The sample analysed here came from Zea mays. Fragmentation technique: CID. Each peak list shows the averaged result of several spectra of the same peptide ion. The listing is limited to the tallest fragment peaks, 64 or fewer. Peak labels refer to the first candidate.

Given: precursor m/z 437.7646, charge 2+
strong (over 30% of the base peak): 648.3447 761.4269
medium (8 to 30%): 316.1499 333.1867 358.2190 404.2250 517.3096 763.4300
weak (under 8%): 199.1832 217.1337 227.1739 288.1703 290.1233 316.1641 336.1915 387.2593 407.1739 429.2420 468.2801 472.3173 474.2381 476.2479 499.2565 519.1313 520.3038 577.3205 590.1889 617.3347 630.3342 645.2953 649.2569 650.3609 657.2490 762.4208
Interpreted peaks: {"a2": 199.1832, "b2": 227.1739, "y2-NH3": 316.1641, "y2": 333.1867, "b3": 358.2190, "y3": 404.2250, "prec-NH3++": 429.2420, "y4": 517.3096, "y5": 648.3447, "y6": 761.4269, "y6 iso1": 762.4208}
Hits:
1. ILMLAWK, 99%
Modified residues: none | Monoisotopic mass: 873.5146 Da | Explained intensity: 72% | Bonds covered: 5 of 6